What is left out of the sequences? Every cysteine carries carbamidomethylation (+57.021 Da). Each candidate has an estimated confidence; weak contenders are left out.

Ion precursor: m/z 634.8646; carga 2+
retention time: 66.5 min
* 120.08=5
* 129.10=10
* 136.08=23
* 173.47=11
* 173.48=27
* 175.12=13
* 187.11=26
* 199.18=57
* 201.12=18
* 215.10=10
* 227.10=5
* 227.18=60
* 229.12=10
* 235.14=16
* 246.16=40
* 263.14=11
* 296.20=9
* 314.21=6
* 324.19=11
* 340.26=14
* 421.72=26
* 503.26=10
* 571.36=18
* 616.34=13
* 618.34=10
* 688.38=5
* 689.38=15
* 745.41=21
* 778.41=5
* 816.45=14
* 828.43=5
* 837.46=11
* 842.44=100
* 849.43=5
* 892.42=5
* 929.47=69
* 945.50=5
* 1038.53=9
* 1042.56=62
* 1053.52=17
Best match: LLLSPELAADAR
Certainty: 0.99
PTMs: none; Molecular formula: C56H97N15O18; Calculated mass: 1267.7136 Da; Error: +0.8 ppm; Intensity explained: 62%; Bonds covered: 7 of 11; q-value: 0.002; Species: Nitratidesulfovibrio vulgaris; Residues whose order the peaks leave open: P5-E6, A8-D10
Identified fragments:
* 120.08=5 [n/a]
* 129.10=10 [n/a]
* 136.08=23 [n/a]
* 173.47=11 [n/a]
* 173.48=27 [n/a]
* 175.12=13 [y1]
* 187.11=26 [n/a]
* 199.18=57 [a2]
* 201.12=18 [internal LS]
* 215.10=10 [n/a]
* 227.10=5 [internal PE]
* 227.18=60 [b2]
* 229.12=10 [n/a]
* 235.14=16 [n/a]
* 246.16=40 [y2]
* 263.14=11 [n/a]
* 296.20=9 [internal LLS-H2O]
* 314.21=6 [internal LLS]
* 324.19=11 [n/a]
* 340.26=14 [b3]
* 421.72=26 [y8^2]
* 503.26=10 [y5]
* 571.36=18 [n/a]
* 616.34=13 [y6]
* 618.34=10 [n/a]
* 688.38=5 [n/a]
* 689.38=15 [n/a]
* 745.41=21 [n/a]
* 778.41=5 [n/a]
* 816.45=14 [n/a]
* 828.43=5 [n/a]
* 837.46=11 [n/a]
* 842.44=100 [y8]
* 849.43=5 [n/a]
* 892.42=5 [n/a]
* 929.47=69 [y9]
* 945.50=5 [n/a]
* 1038.53=9 [n/a]
* 1042.56=62 [y10]
* 1053.52=17 [n/a]

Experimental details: The sample comes from Nitratidesulfovibrio vulgaris str. Hildenborough. Cell pellets freeze-thaw lysed, deoxycholate, DTT/IAA, in-solution trypsin digestion, BSA spike, C18 ziptip desalting; nanoLC C18 120-min gradient, Orbitrap Fusion positive mode, CID MS2 in ion trap, label-free. Sample details: strain: Hildenborough DSM 644; material: whole cell pellet; treatment: no sulfamethoxazole; dose: 0 µM; medium: hydrogen, acetate, sulfate; time: day 31, late stationary phase; extract: tryptic digest of crude extract. The protease here was trypsin. The fragmentation method was HCD, and the measurements were made on Orbitrap Fusion.